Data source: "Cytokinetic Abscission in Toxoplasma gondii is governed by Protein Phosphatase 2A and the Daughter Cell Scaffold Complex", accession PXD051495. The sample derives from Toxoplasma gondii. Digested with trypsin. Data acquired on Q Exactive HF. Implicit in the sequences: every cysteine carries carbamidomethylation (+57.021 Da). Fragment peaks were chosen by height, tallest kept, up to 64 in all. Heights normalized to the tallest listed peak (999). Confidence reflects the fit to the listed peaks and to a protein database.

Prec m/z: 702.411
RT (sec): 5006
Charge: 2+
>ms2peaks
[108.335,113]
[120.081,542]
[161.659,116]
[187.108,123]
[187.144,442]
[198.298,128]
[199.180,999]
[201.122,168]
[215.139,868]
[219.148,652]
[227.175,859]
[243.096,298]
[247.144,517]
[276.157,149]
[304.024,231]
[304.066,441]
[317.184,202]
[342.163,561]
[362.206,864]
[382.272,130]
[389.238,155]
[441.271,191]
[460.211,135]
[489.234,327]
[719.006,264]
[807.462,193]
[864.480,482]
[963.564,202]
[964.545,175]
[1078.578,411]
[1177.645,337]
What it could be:
1) LLVDVGTGFLIEK | very strong, 99%
PTMs: none
Elemental formula: C66H110N14O19
Backbone bonds with an ion: 7 of 12
Neutral mass: 1402.807 Da
Explained peaks:
  120.081 imm F
  199.180 a2
  227.175 b2
  276.157 y2
  389.238 y3
  441.271 b4
  807.462 y7
  864.480 y8
  1078.578 y10
  1177.645 y11